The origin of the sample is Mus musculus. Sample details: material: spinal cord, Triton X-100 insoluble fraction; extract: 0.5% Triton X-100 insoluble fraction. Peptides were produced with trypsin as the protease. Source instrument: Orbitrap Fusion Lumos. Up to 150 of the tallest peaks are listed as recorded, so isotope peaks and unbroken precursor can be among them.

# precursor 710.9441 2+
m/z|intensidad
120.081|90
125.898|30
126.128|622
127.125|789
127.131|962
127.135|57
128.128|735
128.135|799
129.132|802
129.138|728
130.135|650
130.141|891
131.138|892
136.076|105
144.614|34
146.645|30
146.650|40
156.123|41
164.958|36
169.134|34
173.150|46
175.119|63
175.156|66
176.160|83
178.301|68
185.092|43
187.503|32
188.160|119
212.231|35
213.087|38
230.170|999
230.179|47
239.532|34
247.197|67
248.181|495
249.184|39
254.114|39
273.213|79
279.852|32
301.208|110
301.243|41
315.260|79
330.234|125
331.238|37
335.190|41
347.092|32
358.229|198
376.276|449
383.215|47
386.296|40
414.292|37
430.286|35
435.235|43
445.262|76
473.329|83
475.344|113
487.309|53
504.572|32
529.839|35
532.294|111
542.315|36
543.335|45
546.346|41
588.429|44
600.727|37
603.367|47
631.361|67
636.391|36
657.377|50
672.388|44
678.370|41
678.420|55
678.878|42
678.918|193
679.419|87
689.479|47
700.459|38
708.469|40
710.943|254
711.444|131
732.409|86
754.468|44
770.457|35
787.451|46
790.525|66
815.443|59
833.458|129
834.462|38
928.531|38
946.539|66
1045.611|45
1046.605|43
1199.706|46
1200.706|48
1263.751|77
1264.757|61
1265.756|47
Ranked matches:
1) [TMT6plex]-QSSVTTIVK[TMT6plex]	very high, 99%
Modified residues: a TMT 6/10/11-plex tag on the N-terminus and a TMT 6/10/11-plex tag on K9 | Elemental formula: C57[13C]8H115N13[15N]2O19 | Theoretical neutral mass: 1419.8703 Da | Share of listed intensity explained: 75% | Source protein: Osmosensitive cation channel TMEM63C (Tmem63c, Q8CBX0) | Position in protein: 369-377 | Measured neutral mass: 1419.874 Da
Explained peaks: reporter = 126.128 | reporter = 127.125 | reporter = 127.131 | reporter = 127.135 | reporter = 128.128 | reporter = 128.135 | reporter = 129.132 | reporter = 129.138 | reporter = 130.135 | reporter = 130.141 | reporter = 131.138 | whole tag = 230.170 | a1 = 330.234 | a1 isotope = 331.238 | b1 = 358.229 | y1 = 376.276 | b2 = 445.262 | y2 = 475.344 | b3 = 532.294 | y3 = 588.429 | a4 = 603.367 | b4 = 631.361 | y4 = 689.479 | parent^2 = 710.943 | parent^2 isotope = 711.444 | b5 = 732.409 | y5 = 790.525 | b6-H2O = 815.443 | b6 = 833.458 | b6 isotope = 834.462 | b7-H2O = 928.531 | b7 = 946.539 | b8 = 1045.611 | b8 isotope = 1046.605